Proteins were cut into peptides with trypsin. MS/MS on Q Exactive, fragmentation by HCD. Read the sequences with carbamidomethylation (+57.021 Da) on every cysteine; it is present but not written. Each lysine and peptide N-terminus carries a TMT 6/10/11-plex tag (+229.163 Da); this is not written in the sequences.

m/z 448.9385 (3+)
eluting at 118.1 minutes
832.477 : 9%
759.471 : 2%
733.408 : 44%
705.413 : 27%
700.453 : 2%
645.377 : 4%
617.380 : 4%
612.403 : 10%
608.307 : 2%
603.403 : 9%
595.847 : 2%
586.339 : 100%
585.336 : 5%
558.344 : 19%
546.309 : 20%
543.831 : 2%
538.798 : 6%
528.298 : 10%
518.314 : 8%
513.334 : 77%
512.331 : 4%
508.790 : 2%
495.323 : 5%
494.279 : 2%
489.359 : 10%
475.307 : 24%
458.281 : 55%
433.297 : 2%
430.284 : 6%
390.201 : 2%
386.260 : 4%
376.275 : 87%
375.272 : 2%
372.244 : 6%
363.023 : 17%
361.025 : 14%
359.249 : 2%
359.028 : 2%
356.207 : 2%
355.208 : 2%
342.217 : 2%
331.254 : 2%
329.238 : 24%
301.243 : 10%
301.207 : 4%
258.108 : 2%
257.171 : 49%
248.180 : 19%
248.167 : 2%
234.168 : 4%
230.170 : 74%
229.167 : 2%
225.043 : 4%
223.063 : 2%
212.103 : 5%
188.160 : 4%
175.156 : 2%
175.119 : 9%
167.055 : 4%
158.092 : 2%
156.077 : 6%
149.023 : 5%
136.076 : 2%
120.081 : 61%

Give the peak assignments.
y_1 +K 376.275; y_2 +H 513.334; y_2++ 257.171; y_3 +V 612.403; y_4 +F 759.471; y_6++ +EQ 508.790; b_1 +V 329.238; b_2 +E 458.281; b_3 +Q 586.339; b_4 +F 733.408; b_5 +V 832.477; y_1-NH3 359.249; y_2-H2O 495.323; a_1 301.243; a_2 430.284; a_3 558.344; a_4 705.413; EQ internal 258.108; imm F 120.081; intact tag 230.170

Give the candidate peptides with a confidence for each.
VEQFVHK (secure, 99%)

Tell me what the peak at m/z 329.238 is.
m/z 329.238 is assigned as b_1, that is, the first residue (V), charge 1+.

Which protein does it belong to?
Cytoplasmic phosphatidylinositol transfer protein 1 (PITPNC1, Q9UKF7), residues 200 to 206.

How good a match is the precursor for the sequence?
The calculated m/z comes out at 448.9395, for an error of -2.3 ppm.